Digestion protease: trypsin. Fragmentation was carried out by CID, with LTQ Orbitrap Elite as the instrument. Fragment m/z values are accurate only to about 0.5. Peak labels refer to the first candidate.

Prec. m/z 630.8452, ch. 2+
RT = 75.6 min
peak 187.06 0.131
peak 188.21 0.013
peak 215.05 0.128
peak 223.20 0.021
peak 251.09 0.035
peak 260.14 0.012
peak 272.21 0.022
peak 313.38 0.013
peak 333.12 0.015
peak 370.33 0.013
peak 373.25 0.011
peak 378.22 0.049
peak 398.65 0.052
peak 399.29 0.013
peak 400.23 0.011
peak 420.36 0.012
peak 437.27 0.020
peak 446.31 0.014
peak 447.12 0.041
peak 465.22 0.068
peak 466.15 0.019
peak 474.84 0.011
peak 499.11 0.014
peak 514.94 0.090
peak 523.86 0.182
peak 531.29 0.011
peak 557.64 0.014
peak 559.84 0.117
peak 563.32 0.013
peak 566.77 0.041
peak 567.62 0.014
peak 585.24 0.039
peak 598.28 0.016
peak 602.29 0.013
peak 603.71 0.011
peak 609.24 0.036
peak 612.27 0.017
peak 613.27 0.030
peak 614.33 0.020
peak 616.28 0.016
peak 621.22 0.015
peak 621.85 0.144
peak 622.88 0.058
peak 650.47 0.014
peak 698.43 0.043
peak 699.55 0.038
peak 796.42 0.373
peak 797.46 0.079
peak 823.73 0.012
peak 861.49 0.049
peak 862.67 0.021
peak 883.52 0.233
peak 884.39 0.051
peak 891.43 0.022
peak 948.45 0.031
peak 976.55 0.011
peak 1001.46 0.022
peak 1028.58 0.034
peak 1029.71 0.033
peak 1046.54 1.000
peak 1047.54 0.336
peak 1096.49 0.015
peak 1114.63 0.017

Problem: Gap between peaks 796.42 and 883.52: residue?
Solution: The observed gap, 87.10, agrees with the residue mass of serine (S), 87.03.

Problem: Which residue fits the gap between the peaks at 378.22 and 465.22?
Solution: Spacing 87.00 -> serine (S), residue mass 87.03.

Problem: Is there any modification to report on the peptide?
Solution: None.

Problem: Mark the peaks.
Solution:
585.24 y5
796.42 y7
398.65 y7++
883.52 y8
1046.54 y9
523.86 y9++
215.05 b2
378.22 b3
465.22 b4
1001.46 b9
1028.58 y9-H2O
514.94 y9-H2O++
447.12 b4-H2O
187.06 a2
437.27 a4
621.85 p-H2O++
466.15 b4 isotope
797.46 y7 isotope
884.39 y8 isotope
1047.54 y9 isotope

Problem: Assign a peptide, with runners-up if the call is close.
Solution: {"TIYSPNPDLLK": 0.99}

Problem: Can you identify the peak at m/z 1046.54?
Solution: That's y9 at m/z 1046.54, in other words the last 9 residues (YSPNPDLLK), charge 1+.

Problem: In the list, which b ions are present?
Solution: b2, b3, b4 and b9.

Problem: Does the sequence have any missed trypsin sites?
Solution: No, none.

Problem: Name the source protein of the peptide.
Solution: Aminopeptidase (HNR31_001884, A0A7W0C037), residues 100 to 110.